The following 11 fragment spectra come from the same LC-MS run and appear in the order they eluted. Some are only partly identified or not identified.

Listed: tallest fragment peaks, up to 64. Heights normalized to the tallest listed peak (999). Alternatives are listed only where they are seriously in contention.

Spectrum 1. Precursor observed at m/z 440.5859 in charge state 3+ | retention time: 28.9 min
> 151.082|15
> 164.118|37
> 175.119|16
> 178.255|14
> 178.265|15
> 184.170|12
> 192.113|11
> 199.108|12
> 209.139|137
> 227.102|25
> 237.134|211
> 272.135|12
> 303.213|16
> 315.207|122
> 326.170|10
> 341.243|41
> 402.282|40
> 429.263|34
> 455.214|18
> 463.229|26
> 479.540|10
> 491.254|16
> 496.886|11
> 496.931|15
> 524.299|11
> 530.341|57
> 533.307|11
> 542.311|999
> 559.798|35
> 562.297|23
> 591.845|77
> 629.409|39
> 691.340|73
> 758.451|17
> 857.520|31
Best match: HVPEVEVQVKR, probability 99%
Calculated monoisotopic mass: 1318.7357 Da
Precursor neutral mass: 1318.736 Da
Ion assignments: 175.119 = y1, 199.108 = internal-PE-CO, 209.139 = a2, 227.102 = internal-PE, 237.134 = b2, 303.213 = y2, 315.207 = y5++, 326.170 = internal-VPE, 402.282 = y3, 429.263 = y7++, 455.214 = internal-PEVE, 463.229 = b4, 530.341 = y4, 533.307 = y9-H2O++, 542.311 = y9++, 562.297 = b5, 591.845 = y10++, 629.409 = y5, 691.340 = b6, 758.451 = y6, 857.520 = y7

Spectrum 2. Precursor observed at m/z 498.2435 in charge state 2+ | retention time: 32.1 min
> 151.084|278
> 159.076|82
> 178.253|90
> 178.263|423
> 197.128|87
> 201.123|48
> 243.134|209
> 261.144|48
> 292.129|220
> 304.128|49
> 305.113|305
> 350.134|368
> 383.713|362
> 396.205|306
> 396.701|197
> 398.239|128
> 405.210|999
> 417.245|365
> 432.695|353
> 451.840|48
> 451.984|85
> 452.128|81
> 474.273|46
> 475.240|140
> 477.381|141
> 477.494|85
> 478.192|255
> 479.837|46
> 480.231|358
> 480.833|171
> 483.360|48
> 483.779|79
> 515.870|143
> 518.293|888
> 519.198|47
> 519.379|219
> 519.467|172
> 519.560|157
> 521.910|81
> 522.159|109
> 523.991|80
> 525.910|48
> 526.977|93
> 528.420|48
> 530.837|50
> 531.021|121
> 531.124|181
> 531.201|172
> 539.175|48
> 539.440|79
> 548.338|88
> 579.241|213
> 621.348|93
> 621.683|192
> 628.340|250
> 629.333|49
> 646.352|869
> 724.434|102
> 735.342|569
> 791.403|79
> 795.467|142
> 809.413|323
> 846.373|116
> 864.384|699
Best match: DAYQTREI, probability 99%
Calculated monoisotopic mass: 994.4720 Da
Precursor neutral mass: 994.472 Da
Ion assignments: 159.076 = a2, 243.134 = y2-H2O, 261.144 = y2, 292.129 = internal-YQ, 350.134 = b3, 396.205 = y6-H2O++, 396.701 = y6-NH3++, 405.210 = y6++, 417.245 = y3, 432.695 = b7++, 478.192 = b4, 518.293 = y4, 579.241 = b5, 628.340 = y5-H2O, 646.352 = y5, 735.342 = b6, 791.403 = y6-H2O, 809.413 = y6, 846.373 = b7-H2O, 864.384 = b7

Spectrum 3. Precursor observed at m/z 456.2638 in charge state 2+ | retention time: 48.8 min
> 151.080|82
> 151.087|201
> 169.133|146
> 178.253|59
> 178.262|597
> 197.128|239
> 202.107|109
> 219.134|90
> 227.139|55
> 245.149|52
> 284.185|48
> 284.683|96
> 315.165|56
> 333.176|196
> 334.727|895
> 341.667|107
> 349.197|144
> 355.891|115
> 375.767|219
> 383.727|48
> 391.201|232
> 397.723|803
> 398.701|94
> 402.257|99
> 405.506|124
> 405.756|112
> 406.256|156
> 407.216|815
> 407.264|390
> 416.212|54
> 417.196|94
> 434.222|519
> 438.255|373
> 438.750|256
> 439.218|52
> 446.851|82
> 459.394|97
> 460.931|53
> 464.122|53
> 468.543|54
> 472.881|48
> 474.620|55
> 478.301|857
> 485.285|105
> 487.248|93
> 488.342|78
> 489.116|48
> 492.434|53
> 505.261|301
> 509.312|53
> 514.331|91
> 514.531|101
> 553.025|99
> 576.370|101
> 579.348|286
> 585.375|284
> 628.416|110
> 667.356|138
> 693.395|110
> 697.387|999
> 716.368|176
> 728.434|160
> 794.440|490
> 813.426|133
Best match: VPPLATNTV, probability 98%
Calculated monoisotopic mass: 910.5124 Da
Precursor neutral mass: 910.513 Da
Ion assignments: 169.133 = a2, 197.128 = b2, 219.134 = y2, 315.165 = y3-H2O, 333.176 = y3, 407.264 = b4, 416.212 = y4-H2O, 417.196 = y4-NH3, 434.222 = y4, 478.301 = b5, 487.248 = y5-H2O, 505.261 = y5, 579.348 = b6, 693.395 = b7, 697.387 = y7-H2O, 794.440 = b8

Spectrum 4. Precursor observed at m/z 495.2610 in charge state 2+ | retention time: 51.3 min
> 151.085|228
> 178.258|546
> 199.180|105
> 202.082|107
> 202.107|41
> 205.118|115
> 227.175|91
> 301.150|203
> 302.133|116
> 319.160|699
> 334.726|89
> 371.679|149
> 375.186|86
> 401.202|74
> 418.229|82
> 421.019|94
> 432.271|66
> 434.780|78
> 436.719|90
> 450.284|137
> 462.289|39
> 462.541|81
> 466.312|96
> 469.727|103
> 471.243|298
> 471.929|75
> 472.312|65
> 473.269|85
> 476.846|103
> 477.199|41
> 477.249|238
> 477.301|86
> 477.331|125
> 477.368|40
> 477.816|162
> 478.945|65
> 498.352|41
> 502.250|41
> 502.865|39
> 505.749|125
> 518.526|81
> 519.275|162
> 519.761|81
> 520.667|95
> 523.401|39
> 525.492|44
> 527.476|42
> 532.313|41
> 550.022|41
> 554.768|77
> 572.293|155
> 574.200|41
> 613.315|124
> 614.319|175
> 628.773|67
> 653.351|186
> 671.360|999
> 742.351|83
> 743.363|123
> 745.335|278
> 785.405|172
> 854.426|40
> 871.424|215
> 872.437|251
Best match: ILDETVNSV, probability 99%
Calculated monoisotopic mass: 988.5077 Da
Precursor neutral mass: 988.507 Da
Ion assignments: 199.180 = a2, 202.082 = internal-NS, 205.118 = y2, 227.175 = b2, 301.150 = y3-H2O, 302.133 = y3-NH3, 319.160 = y3, 401.202 = y4-NH3, 418.229 = y4, 471.243 = b4, 502.250 = y5-NH3, 519.275 = y5, 572.293 = b5, 653.351 = b6-H2O, 671.360 = b6, 745.335 = y7-H2O, 785.405 = b7, 854.426 = b8-H2O, 872.437 = b8

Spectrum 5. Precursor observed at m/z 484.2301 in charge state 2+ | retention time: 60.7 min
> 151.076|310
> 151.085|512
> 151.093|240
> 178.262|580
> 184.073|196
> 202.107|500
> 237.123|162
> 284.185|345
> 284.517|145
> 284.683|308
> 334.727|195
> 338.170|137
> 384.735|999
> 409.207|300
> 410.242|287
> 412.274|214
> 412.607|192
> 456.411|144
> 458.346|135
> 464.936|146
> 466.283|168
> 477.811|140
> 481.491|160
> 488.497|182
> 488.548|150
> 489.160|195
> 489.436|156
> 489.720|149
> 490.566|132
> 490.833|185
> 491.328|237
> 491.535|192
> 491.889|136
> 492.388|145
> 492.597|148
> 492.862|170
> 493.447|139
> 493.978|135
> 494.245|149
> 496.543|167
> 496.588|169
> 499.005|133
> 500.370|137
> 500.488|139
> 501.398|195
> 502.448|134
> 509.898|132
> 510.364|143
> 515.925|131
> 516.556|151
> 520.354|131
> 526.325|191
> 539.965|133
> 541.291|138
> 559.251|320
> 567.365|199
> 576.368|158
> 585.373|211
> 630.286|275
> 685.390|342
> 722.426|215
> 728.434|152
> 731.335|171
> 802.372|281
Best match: GFPEQATAF, probability 90%
Calculated monoisotopic mass: 966.4447 Da
Precursor neutral mass: 966.446 Da
Ion assignments: 237.123 = y2, 338.170 = y3, 409.207 = y4, 559.251 = b5, 630.286 = b6, 731.335 = b7, 802.372 = b8

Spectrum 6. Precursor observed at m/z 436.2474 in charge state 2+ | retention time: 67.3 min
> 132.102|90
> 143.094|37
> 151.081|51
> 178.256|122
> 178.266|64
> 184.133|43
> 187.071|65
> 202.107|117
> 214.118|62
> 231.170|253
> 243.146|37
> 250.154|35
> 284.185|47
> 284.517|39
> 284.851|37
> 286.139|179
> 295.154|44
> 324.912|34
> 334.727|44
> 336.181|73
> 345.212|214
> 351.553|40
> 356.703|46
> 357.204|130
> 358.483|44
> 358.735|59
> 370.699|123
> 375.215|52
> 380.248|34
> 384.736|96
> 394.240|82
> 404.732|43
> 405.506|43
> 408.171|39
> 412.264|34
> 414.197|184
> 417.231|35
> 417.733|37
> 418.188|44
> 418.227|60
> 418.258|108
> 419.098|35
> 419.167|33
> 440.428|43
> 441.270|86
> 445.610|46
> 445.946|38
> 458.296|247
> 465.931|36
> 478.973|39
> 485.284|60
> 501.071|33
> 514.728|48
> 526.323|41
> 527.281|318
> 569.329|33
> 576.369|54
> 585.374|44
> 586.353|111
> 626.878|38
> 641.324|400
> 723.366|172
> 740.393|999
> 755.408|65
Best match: DAVQLNVI, probability 99%
Calculated monoisotopic mass: 870.4811 Da
Precursor neutral mass: 870.480 Da
Ion assignments: 132.102 = y1, 187.071 = b2, 214.118 = internal-NV, 231.170 = y2, 286.139 = b3, 345.212 = y3, 414.197 = b4, 441.270 = y4-NH3, 458.296 = y4, 527.281 = b5, 569.329 = y5-NH3, 586.353 = y5, 641.324 = b6, 723.366 = b7-NH3, 740.393 = b7

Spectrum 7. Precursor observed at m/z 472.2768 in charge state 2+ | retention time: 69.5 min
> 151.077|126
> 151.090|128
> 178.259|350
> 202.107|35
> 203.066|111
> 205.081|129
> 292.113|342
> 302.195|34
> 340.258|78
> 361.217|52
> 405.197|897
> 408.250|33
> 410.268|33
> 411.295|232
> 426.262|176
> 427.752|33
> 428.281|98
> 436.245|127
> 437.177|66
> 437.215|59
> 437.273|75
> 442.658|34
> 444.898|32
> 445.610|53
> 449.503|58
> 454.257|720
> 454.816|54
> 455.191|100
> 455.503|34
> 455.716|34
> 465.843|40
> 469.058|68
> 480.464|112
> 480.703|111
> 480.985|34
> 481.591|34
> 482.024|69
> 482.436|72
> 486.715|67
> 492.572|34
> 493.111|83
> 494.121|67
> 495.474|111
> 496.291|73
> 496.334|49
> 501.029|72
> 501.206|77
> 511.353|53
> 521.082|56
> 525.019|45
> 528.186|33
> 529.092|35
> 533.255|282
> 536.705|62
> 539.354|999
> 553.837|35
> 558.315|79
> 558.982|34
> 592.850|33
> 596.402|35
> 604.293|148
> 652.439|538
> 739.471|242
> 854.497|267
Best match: LLLAQLSDA, probability 99%
Calculated monoisotopic mass: 942.5386 Da
Precursor neutral mass: 942.539 Da
Ion assignments: 203.066 = internal-SD, 205.081 = y2, 292.113 = y3, 340.258 = b3, 405.197 = y4, 411.295 = b4, 533.255 = y5, 539.354 = b5, 604.293 = y6, 652.439 = b6, 739.471 = b7, 854.497 = b8

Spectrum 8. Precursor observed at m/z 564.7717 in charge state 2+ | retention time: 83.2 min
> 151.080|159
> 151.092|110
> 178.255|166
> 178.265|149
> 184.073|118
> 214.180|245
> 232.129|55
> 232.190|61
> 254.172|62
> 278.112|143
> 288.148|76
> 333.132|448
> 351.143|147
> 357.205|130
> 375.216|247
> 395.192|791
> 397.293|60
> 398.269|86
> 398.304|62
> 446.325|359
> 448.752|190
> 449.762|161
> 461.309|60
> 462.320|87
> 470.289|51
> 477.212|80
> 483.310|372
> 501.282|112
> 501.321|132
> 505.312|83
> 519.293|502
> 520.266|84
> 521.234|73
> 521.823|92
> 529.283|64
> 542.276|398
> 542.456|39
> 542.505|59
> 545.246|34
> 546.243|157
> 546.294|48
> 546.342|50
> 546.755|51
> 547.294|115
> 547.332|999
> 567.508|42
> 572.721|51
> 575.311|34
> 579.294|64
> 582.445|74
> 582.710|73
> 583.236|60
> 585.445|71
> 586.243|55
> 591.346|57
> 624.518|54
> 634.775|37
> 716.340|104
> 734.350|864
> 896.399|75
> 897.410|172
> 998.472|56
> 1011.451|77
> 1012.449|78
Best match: FTWEGLYNV, probability 80%
Precursor neutral mass: 1127.529 Da
Ion assignments: 232.129 = y2, 395.192 = y3, 716.340 = b6-H2O, 734.350 = b6, 897.410 = b7, 1011.451 = b8, 1012.449 = b8 M+1

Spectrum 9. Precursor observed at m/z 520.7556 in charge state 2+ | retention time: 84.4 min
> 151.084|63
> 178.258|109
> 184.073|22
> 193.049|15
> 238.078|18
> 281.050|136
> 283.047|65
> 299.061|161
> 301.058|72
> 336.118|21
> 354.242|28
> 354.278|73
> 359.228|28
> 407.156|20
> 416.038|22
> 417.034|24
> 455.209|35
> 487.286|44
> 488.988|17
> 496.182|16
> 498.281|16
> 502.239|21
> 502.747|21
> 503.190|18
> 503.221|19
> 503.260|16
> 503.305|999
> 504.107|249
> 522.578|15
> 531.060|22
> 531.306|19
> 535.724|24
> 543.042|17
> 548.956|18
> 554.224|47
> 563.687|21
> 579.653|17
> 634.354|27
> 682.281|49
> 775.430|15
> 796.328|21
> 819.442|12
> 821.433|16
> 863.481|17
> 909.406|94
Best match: DGYAFQNLI, probability 90%
Calculated monoisotopic mass: 1039.4975 Da
Precursor neutral mass: 1039.497 Da
Ion assignments: 336.118 = b3, 359.228 = y3, 407.156 = b4, 487.286 = y4, 554.224 = b5, 634.354 = y5, 682.281 = b6, 796.328 = b7, 909.406 = b8

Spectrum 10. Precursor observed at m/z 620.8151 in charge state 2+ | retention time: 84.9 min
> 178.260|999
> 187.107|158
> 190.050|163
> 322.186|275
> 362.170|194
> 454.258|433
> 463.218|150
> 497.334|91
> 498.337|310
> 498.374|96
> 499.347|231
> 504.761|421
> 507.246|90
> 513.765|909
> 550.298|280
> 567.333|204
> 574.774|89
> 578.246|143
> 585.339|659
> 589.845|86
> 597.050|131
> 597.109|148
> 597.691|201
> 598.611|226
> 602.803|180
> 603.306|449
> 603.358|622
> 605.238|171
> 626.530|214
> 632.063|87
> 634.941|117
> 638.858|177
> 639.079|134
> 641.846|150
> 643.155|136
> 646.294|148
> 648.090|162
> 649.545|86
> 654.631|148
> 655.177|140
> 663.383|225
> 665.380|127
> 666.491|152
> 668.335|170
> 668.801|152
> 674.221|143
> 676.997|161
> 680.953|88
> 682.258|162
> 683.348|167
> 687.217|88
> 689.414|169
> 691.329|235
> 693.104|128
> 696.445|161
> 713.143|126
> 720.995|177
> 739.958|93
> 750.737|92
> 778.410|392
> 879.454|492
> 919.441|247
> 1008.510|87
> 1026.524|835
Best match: DVFTDIDIFR, probability 99%
Calculated monoisotopic mass: 1239.6136 Da
Precursor neutral mass: 1239.616 Da
Ion assignments: 187.107 = a2, 322.186 = y2, 362.170 = b3, 463.218 = b4, 504.761 = y8-H2O++, 513.765 = y8++, 550.298 = y4, 578.246 = b5, 663.383 = y5, 691.329 = b6, 778.410 = y6, 879.454 = y7, 919.441 = b8, 1008.510 = y8-H2O, 1026.524 = y8

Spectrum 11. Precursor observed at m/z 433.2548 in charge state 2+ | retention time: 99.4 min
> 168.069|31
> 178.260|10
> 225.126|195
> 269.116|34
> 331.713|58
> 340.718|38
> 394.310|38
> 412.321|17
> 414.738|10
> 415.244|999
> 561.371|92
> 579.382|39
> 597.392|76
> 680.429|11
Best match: unidentified
Precursor neutral mass: 864.495 Da

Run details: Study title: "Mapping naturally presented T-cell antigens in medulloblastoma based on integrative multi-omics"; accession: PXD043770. The sample originates from Homo sapiens. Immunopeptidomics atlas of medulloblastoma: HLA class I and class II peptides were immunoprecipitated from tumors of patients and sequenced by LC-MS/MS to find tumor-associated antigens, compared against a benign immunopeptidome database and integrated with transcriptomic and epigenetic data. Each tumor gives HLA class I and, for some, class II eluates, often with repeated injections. Sample preparation did not include digestion with a protease. Mass spectrometer: Orbitrap Fusion Lumos. Fragmentation method: CID.